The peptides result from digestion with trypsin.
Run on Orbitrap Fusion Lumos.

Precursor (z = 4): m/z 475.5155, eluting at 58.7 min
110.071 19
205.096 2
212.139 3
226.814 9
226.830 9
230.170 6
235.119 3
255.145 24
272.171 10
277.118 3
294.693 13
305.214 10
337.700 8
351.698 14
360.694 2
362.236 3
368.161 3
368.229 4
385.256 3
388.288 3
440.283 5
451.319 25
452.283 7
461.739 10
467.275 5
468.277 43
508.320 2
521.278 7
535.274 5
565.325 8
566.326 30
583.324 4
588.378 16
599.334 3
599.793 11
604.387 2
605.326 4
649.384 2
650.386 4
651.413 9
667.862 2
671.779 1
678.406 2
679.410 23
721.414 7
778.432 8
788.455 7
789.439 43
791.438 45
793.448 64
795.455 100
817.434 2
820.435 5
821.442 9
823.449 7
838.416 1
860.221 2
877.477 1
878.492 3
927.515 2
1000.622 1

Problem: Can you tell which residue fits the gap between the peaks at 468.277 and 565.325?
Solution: The spacing of 97.048 matches proline (P), whose residue mass is 97.053.

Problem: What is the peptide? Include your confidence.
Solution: (tmtpro)-YPHYGFEIHK(tmtpro)
Certainty: 0.99

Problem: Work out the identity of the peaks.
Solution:
110.071	Imm-H
294.693	y2++
305.214	cleaved tag
351.698	b3++
368.161	internal YGF
440.283	a1
451.319	y1
461.739	b5++
468.277	b1
535.274	b6++
565.325	b2
588.378	y2
599.334	y7++
599.793	b7++
667.862	y8++

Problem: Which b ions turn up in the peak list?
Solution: b1, b2, b3, b5, b6 and b7.